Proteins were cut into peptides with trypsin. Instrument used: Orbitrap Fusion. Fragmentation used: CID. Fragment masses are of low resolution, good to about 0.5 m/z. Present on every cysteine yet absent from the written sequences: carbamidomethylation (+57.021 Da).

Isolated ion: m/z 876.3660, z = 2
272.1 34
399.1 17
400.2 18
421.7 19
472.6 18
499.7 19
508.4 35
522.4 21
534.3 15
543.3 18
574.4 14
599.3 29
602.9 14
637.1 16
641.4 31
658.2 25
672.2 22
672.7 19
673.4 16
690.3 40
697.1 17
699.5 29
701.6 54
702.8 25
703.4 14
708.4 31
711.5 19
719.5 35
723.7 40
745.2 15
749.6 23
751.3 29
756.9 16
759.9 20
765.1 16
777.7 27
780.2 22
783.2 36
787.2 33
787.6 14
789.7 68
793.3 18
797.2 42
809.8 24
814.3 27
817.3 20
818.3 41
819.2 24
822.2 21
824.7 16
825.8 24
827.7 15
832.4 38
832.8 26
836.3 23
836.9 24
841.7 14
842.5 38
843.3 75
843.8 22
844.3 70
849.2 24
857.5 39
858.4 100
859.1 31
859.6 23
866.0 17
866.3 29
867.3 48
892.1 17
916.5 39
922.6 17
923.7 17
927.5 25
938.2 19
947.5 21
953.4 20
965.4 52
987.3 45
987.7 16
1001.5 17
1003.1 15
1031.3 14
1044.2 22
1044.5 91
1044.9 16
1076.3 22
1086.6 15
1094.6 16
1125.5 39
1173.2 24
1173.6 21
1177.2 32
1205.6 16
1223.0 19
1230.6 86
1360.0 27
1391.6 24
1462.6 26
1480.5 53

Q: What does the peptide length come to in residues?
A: The peptide is 17 residues long.

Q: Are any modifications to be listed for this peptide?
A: No.

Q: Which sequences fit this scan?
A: ASFSEGEGAEEEEGAPR
Confidence: almost certain, 99%

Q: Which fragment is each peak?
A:
mz,ion
272.1,y2
400.2,y4
658.2,y6
690.3,b7-H2O
708.4,b7
723.7,y14(2+)
765.1,b8
787.2,y7
797.2,y15(2+)
818.3,b9-H2O
819.2,b9-H2O isotope
836.3,b9
867.3,p-H2O(2+)
916.5,y8
965.4,b10
987.3,y9
1044.5,y10
1076.3,b11-H2O
1094.6,b11
1173.6,y11
1230.6,y12
1391.6,b14-H2O
1462.6,b15-H2O
1480.5,b15

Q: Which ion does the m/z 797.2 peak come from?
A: m/z 797.2: y15(2+), the last 15 residues (FSEGEGAEEEEGAPR), charge 2+.

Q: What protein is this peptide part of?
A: Nucleolar protein 11 C-terminal domain-containing protein (AB1Y20_011745, A0AB34IKU9), residues 475 to 491.

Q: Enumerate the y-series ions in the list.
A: y2, y4, y6, y7, y8, y9, y10, y11, y12, y14 and y15.

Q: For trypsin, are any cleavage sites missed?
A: Missed cleavages: none.